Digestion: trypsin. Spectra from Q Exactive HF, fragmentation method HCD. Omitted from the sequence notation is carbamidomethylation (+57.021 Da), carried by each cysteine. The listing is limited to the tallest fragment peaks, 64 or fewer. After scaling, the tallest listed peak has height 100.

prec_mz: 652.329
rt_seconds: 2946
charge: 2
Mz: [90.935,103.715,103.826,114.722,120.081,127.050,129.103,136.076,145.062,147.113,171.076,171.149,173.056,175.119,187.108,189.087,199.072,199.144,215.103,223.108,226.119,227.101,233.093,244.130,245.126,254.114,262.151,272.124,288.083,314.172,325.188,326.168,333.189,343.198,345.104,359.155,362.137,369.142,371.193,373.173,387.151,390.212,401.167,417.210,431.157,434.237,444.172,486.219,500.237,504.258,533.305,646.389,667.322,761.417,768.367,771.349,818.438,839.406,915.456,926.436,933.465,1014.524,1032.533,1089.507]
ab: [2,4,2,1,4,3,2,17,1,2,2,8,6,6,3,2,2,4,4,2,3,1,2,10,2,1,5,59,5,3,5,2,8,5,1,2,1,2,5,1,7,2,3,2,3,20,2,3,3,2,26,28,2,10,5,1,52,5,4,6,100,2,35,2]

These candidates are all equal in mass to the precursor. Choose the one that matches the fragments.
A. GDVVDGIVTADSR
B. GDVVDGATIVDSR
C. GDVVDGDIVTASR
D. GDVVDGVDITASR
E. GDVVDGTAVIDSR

Answer: C (GDVVDGDIVTASR).

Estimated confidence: 0.99
Assigned peaks: 933.47 -> y(9) | 272.12 -> b(3) | 818.44 -> y(8) | 1032.53 -> y(10) | 646.39 -> y(6) | 533.31 -> y(5) | 434.24 -> y(4) | 244.13 -> a(3) | 761.42 -> y(7) | 171.15 -> internal VV-CO | 333.19 -> y(3) | 387.15 -> internal VDGD | 173.06 -> b(2) | 175.12 -> y(1) | 371.19 -> b(4) | 343.20 -> a(4) | 288.08 -> internal DGD | 262.15 -> y(2) | 215.10 -> internal DV | 915.46 -> y(9)-H2O | 199.14 -> internal VV | 187.11 -> internal DV-CO | 401.17 -> internal DGDI | 314.17 -> internal DVV | 486.22 -> b(5) | 1014.52 -> y(10)-H2O | 417.21 -> y(4)-NH3 | 245.13 -> y(2)-NH3 | 145.06 -> a(2) | 254.11 -> b(3)-H2O | 771.35 -> b(8)
Probably mixed in: ESYSATYNGWK (2+), giving 147.11 -> y(1) | 390.21 -> y(3) | 504.26 -> y(4) | 667.32 -> y(5) | 768.37 -> y(6) | 839.41 -> y(7) | 926.44 -> y(8) | 1089.51 -> y(9)